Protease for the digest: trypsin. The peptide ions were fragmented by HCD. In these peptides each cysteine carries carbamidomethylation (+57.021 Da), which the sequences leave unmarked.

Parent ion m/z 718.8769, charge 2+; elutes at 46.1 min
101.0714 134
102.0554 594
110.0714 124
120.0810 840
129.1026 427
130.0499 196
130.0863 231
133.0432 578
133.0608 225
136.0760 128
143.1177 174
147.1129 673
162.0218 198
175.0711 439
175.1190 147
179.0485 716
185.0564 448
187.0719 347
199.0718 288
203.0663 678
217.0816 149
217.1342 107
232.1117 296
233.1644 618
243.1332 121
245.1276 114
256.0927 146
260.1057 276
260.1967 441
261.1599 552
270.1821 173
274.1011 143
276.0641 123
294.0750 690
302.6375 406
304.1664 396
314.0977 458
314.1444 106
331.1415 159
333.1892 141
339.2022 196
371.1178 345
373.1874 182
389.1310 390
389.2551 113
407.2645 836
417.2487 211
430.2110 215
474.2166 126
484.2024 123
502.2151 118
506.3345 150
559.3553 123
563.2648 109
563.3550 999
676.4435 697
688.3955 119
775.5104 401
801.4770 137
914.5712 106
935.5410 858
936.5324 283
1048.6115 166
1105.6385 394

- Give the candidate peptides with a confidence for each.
  1) DSEGLCVIGVFLK (0.99)

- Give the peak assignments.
  imm E 102.0554 | imm F 120.0810 | y1-H2O 129.1026 | y1-NH3 130.0863 | imm C(cam) 133.0432 | y1 147.1129 | a2 175.0711 | b2-H2O 185.0564 | EG internal 187.0719 | SE-H2O internal 199.0718 | b2 203.0663 | SE internal 217.0816 | CV-CO internal 232.1117 | FL-CO internal 233.1644 | SEG-H2O internal 256.0927 | CV internal 260.1057 | y2 260.1967 | FL internal 261.1599 | VIG internal 270.1821 | SEG internal 274.1011 | GVF internal 304.1664 | b3-H2O 314.0977 | GLC internal 331.1415 | b4-H2O 371.1178 | LCV internal 373.1874 | b4 389.1310 | y3-H2O 389.2551 | y3 407.2645 | IGVF internal 417.2487 | GLCV internal 430.2110 | a5 474.2166 | b5-H2O 484.2024 | b5 502.2151 | y4 506.3345 | y5 563.3550 | y6 676.4435 | y7 775.5104 | y8 935.5410 | y10 1105.6385
Further peaks fit a co-eluting peptide: KAMDGMGTDEAMIIEILGTR (3+, m/z 718.02): y1 175.1190 | y3 333.1892 | y5 559.3553 | y6 688.3955 | y8 914.5712